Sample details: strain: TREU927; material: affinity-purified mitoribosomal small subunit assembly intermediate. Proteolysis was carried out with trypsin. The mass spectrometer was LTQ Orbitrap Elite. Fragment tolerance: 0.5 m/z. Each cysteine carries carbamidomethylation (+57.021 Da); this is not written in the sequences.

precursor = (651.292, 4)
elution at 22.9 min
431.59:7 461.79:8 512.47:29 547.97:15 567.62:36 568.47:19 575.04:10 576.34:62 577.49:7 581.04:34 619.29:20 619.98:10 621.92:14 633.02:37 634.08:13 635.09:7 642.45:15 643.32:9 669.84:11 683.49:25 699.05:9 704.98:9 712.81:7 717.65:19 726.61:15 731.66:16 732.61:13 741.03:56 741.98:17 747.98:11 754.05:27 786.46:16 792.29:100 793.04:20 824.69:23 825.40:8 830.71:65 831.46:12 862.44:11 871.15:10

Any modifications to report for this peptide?
No, there is none to report.

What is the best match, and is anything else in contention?
IDDFQKDPYDTLQTDGDEHGHR [near certain, 99%]

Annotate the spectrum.
431.59 (b7++) | 461.79 (y8++) | 576.34 (y10++) | 581.04 (y15+++) | 619.29 (b5+ or b10++) | 633.02 (y11++) | 669.84 (b11++) | 683.49 (y12++) | 726.61 (b12++) | 741.03 (y13++) | 792.29 (y20+++) | 830.71 (y21+++) | 862.44 (b7+) | 871.15 (y15++)

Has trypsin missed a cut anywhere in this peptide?
Yes; the enzyme missed 1, after K6.

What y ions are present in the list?
y8, y10, y11, y12, y13, y15, y20 and y21.